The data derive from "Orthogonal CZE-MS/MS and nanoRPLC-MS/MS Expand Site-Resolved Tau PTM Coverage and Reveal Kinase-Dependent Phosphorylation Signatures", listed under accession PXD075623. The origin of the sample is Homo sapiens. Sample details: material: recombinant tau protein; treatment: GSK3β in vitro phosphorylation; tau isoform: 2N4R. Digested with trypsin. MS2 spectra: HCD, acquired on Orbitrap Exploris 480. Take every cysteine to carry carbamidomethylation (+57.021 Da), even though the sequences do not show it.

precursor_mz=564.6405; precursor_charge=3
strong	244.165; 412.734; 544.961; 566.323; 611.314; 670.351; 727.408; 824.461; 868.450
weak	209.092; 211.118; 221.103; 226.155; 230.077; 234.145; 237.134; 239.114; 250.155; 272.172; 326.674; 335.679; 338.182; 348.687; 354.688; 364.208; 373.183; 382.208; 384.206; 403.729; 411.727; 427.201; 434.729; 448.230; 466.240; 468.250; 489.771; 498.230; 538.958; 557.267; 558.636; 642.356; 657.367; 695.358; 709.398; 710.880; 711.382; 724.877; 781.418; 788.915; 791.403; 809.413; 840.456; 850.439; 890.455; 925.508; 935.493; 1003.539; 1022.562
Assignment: S[+27.9949]RTPSLPTPPTREPK, 0.60; alternatively [+27.9949]-SRTPSLPTPPTREPK, 0.15; alternatively SRT[+27.9949]PSLPTPPTREPK, 0.10
The site of the modification is ambiguous.
Species: Homo sapiens
Identified fragments, assuming the first: y7²⁺ (412.734), y7 (824.461), b6 (670.351), y6 (727.408), b8 (868.450), y2 (244.165), precursor-H2O³⁺ (558.636), a6 (642.356), b5 (557.267), b13²⁺ (724.877), y8 (925.508), y9 (1022.562), a8 (840.456), b8-H2O (850.439), y7-H2O²⁺ (403.729), y6²⁺ (364.208), b7²⁺ (384.206), b8²⁺ (434.729), b6-H2O²⁺ (326.674), y6-H2O (709.398), y2-H2O (226.155), b6²⁺ (335.679), b3 (373.183)